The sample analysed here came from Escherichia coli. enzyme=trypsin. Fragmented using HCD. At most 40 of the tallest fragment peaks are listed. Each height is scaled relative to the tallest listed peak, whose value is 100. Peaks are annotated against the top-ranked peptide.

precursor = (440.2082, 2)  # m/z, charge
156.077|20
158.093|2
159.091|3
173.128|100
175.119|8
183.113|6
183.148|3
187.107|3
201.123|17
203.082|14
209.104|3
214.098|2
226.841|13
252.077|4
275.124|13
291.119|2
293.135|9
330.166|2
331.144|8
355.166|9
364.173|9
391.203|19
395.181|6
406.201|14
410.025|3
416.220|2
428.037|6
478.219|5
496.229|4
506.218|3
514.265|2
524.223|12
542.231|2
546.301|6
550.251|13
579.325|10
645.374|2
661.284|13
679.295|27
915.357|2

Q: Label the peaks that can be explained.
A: y1 at 156.077, W immonium at 159.091, a2 at 173.128, b2-H2O at 183.113, b2 at 201.123, int. AH at 209.104, y2-H2O at 275.124, y2 at 293.135, b3 at 330.166, y5-H2O^2 at 331.144, y3 at 364.173, int. WAH at 395.181, int. EWAH at 524.223, y4 at 550.251, y5-H2O at 661.284, y5 at 679.295

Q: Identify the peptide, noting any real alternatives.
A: SIEWAHH
Conf.: firm

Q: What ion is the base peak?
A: The peak at m/z 173.128 belongs to a2, i.e. the first 2 residues (SI), charge 1+, minus CO.

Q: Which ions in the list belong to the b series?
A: b2 and b3.